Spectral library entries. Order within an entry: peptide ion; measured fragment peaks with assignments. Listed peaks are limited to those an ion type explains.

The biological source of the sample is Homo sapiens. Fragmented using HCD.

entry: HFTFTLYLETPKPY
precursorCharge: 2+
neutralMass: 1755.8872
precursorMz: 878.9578
data:
- mz: 110.072
  height: 408
  label: "Imm-H"
- mz: 120.082
  height: 66
  label: "Imm-F"
- mz: 136.077
  height: 67
  label: "Imm-Y"
- mz: 226.157
  height: 976
  label: "int(PK)"
- mz: 249.125
  height: 51
  label: "int(FT)"
- mz: 257.142
  height: 604
  label: "a2"
- mz: 277.156
  height: 44
  label: "int(LY)"
- mz: 279.136
  height: 999
  label: "y2"
- mz: 285.137
  height: 993
  label: "b2"
- mz: 327.204
  height: 211
  label: "int(TPK)"
- mz: 344.186
  height: 23
  label: "int(LET)"
- mz: 386.183
  height: 95
  label: "b3"
- mz: 407.232
  height: 75
  label: "y3"
- mz: 504.286
  height: 244
  label: "y4"
- mz: 512.275
  height: 22
  label: "b8++"
- mz: 515.243
  height: 54
  label: "b4-H2O"
- mz: 533.256
  height: 45
  label: "b4"
- mz: 605.335
  height: 111
  label: "y5"
- mz: 616.295
  height: 109
  label: "b5-H2O"
- mz: 634.300
  height: 86
  label: "b5"
- mz: 719.395
  height: 25
  label: "a6"
- mz: 729.376
  height: 183
  label: "b6-H2O"
- mz: 734.377
  height: 45
  label: "y6"
- mz: 747.390
  height: 179
  label: "b6"
- mz: 788.417
  height: 23
  label: "b13++"
- mz: 847.459
  height: 99
  label: "y7"
- mz: 869.953
  height: 170
  label: "p-H2O++"
- mz: 892.438
  height: 90
  label: "b7-H2O"
- mz: 910.454
  height: 253
  label: "b7"
- mz: 1005.532
  height: 50
  label: "b8-H2O"
- mz: 1010.532
  height: 93
  label: "y8"
- mz: 1023.535
  height: 142
  label: "b8"
- mz: 1123.621
  height: 51
  label: "y9"
- mz: 1134.575
  height: 65
  label: "b9-H2O"
- mz: 1152.580
  height: 183
  label: "b9"
- mz: 1235.614
  height: 181
  label: "b10-H2O"
- mz: 1253.632
  height: 188
  label: "b10"
- mz: 1371.733
  height: 77
  label: "y11"
- mz: 1472.780
  height: 333
  label: "y12"
- mz: 1619.851
  height: 66
  label: "y13"
Probability correct: 99%

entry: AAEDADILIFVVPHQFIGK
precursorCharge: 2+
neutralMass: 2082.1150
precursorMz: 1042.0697
data:
- mz: 110.072
  height: 99
  label: "Imm-H"
- mz: 115.087
  height: 65
  label: "a2"
- mz: 120.082
  height: 67
  label: "Imm-F"
- mz: 143.082
  height: 108
  label: "b2"
- mz: 187.073
  height: 114
  label: "int(DA)"
- mz: 199.182
  height: 64
  label: "int(IL-CO)"
- mz: 201.089
  height: 78
  label: "int(AE)"
- mz: 201.125
  height: 73
  label: "int(DI-CO)"
- mz: 204.136
  height: 120
  label: "y2"
- mz: 207.125
  height: 65
  label: "int(PH-CO)"
- mz: 227.176
  height: 85
  label: "int(IL)"
- mz: 229.120
  height: 67
  label: "int(DI)"
- mz: 235.120
  height: 449
  label: "int(PH)"
- mz: 245.078
  height: 68
  label: "int(ED)"
- mz: 266.127
  height: 78
  label: "int(HQ)"
- mz: 298.104
  height: 105
  label: "int(AED-H2O)"
- mz: 300.157
  height: 117
  label: "int(ADI)"
- mz: 302.100
  height: 163
  label: "int(DAD)"
- mz: 316.117
  height: 152
  label: "int(AED)"
- mz: 342.204
  height: 73
  label: "int(DIL)"
- mz: 363.180
  height: 277
  label: "int(PHQ)"
- mz: 369.143
  height: 60
  label: "b4-H2O"
- mz: 387.152
  height: 170
  label: "b4"
- mz: 389.221
  height: 61
  label: "int(QFI)"
- mz: 413.244
  height: 60
  label: "int(ADIL)"
- mz: 431.143
  height: 115
  label: "int(EDAD)"
- mz: 458.190
  height: 65
  label: "b5"
- mz: 464.293
  height: 138
  label: "y4"
- mz: 510.249
  height: 250
  label: "int(PHQF)"
- mz: 555.208
  height: 130
  label: "b6-H2O"
- mz: 573.218
  height: 230
  label: "b6"
- mz: 575.324
  height: 150
  label: "y5-NH3"
- mz: 592.349
  height: 128
  label: "y5"
- mz: 623.336
  height: 285
  label: "int(PHQFI)"
- mz: 668.296
  height: 84
  label: "b7-H2O"
- mz: 680.358
  height: 87
  label: "int(PHQFIG)"
- mz: 686.304
  height: 241
  label: "b7"
- mz: 729.412
  height: 169
  label: "y6"
- mz: 799.386
  height: 152
  label: "b8"
- mz: 826.462
  height: 999
  label: "y7"
- mz: 925.530
  height: 237
  label: "y8"
- mz: 1024.603
  height: 124
  label: "y9"
- mz: 1171.665
  height: 315
  label: "y10"
- mz: 1284.762
  height: 132
  label: "y11"
- mz: 1397.845
  height: 97
  label: "y12"
- mz: 1398.860
  height: 110
  label: "y12 13C"
Probability correct: 99%